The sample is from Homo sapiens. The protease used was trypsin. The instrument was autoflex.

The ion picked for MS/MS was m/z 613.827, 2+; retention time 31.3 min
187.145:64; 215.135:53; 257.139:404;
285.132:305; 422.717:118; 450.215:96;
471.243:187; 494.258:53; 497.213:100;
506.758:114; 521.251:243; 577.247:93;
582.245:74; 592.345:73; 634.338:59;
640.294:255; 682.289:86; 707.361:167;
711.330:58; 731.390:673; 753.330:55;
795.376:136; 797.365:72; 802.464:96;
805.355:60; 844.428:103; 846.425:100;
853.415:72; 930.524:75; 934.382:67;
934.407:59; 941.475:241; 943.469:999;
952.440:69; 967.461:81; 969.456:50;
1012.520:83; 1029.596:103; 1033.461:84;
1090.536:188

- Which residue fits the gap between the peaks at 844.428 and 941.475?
  The separation is 97.047, consistent with proline (P) at residue mass 97.053.

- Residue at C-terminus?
  Lysine, i.e. K.

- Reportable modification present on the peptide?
  No, there is none to report.

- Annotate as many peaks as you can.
  592.345 y5 | 707.361 y6 +D | 844.428 y7 +H | 422.717 y7^2 | 941.475 y8 +P | 471.243 y8^2 | 1012.520 y9 +A | 506.758 y9^2 | 215.135 b2 +TL | 853.415 b8 | 967.461 b9 +N | 187.145 a2 | 497.213 internal PHDF | 682.289 internal PHDFAN

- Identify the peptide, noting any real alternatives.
  TLAPHDFANIK, probability 99%

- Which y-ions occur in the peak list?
  y5, y6, y7, y8 and y9.

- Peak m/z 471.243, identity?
  m/z 471.243: y8^2, the last 8 residues (PHDFANIK), charge 2+.

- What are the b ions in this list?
  b2, b8 and b9.